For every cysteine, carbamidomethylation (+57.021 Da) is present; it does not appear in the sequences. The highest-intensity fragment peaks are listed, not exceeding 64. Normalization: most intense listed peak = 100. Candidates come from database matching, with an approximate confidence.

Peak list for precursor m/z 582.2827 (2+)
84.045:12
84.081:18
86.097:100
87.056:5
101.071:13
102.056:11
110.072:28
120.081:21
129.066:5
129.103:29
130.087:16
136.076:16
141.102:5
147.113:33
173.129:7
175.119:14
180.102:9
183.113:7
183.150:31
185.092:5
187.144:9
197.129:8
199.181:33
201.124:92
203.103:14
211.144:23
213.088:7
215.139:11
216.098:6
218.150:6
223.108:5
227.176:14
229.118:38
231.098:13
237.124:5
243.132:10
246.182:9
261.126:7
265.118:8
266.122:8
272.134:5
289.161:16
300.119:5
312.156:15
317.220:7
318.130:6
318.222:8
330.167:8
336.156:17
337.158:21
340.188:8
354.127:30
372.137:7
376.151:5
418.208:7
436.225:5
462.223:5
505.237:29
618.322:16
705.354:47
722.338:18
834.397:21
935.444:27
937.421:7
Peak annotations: 84.05 [imm E-H2O], 86.10 [imm L/I], 102.06 [imm E], 175.12 [y1], 187.14 [LT-CO internal], 197.13 [LT-H2O internal], 201.12 [a2], 203.10 [TE-CO internal], 213.09 [TE-H2O internal], 215.14 [LT internal], 229.12 [b2], 231.10 [TE internal], 272.13 [y3-NH3], 289.16 [y3], 300.12 [TES-H2O internal], 312.16 [b3-H2O], 318.13 [TES internal], 330.17 [b3], 418.21 [y4], 505.24 [y5], 618.32 [y6], 705.35 [y7], 834.40 [y8], 935.44 [y9]
Best candidate: DLTESLSEGGR
Estimated probability: 99%
Monoisotopic mass: 1162.5466 Da | Precursor mass error: +3.7 ppm | Intensity explained: 50% | Bond coverage: 8 of 10 | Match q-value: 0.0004 | Protein: Myosin-2 (myo-2, P12845) | Protein positions: 1527-1537 | Species: Caenorhabditis elegans | Observed mass: 1162.551 Da

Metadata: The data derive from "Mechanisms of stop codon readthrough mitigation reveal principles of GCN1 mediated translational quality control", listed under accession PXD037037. Organisms in this study: Caenorhabditis elegans and Homo sapiens. Protein digestion was performed with trypsin. The mass spectrometer used was Q Exactive HF, with HCD as the fragmentation method.